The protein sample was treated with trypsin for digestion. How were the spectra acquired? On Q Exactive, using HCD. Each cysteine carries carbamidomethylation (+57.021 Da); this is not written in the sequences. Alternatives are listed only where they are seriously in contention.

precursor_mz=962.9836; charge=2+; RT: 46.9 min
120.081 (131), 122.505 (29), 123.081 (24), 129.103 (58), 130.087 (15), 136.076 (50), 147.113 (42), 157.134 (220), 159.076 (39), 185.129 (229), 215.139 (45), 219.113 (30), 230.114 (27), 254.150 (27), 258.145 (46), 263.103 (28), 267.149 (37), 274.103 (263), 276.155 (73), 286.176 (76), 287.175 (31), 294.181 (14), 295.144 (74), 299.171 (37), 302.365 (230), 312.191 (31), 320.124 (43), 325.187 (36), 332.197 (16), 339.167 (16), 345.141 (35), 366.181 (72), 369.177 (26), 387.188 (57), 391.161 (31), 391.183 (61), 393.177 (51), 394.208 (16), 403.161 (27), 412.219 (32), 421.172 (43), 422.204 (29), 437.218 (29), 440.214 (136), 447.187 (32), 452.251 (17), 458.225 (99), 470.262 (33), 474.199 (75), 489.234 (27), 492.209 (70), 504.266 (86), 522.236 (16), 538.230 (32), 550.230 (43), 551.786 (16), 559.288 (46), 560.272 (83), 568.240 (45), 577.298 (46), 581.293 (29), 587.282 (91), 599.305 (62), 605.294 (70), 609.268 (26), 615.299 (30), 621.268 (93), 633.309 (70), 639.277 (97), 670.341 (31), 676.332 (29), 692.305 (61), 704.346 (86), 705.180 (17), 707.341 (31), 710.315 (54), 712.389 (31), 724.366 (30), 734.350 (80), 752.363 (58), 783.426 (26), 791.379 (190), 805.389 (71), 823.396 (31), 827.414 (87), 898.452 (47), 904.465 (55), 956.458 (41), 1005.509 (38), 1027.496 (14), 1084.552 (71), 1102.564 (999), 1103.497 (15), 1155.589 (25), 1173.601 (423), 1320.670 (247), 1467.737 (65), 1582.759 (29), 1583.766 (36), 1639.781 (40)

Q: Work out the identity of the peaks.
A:
* 147.113 = y1 +K
* 276.155 = y2 +E
* 391.183 = y3 +D
* 504.266 = y4 +L
* 633.309 = y5 +E
* 704.346 = y6 +A
* 791.379 = y7 +S
* 904.465 = y8 +L
* 1005.509 = y9 +T
* 1102.564 = y10 +P
* 551.786 = y10^2
* 1173.601 = y11 +A
* 1320.670 = y12 +F
* 1467.737 = y13 +F
* 1582.759 = y14 +D
* 1639.781 = y15 +G
* 185.129 = b2 +AL
* 286.176 = b3 +T
* 458.225 = b5 +GD
* 605.294 = b6 +F
* 752.363 = b7 +F
* 823.396 = b8 +A
* 129.103 = y1-18
* 130.087 = y1-17
* 258.145 = y2-18
* 615.299 = y5-18
* 1084.552 = y10-18
* 1155.589 = y11-18
* 325.187 = b4-18
* 440.214 = b5-18
* 587.282 = b6-18
* 734.350 = b7-18
* 805.389 = b8-18
* 157.134 = a2
* 577.298 = a6
* 724.366 = a7
* 159.076 = int. TG
* 215.139 = int. LT
* 219.113 = int. FA
* 263.103 = int. DF
* 267.149 = int. FF-28
* 274.103 = int. TGD
* 294.181 = int. PTL-18
* 295.144 = int. FF
* 312.191 = int. PTL
* 320.124 = int. GDF
* 366.181 = int. FFA
* 387.188 = int. LTGD
* 421.172 = int. TGDF
* 470.262 = int. PTLSA
* 599.305 = int. PTLSAE
* 120.081 = imm. F
* 1583.766 = y14 isotope

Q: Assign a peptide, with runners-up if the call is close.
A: {"ALTGDFFAPTLSAELDEK": "99%"}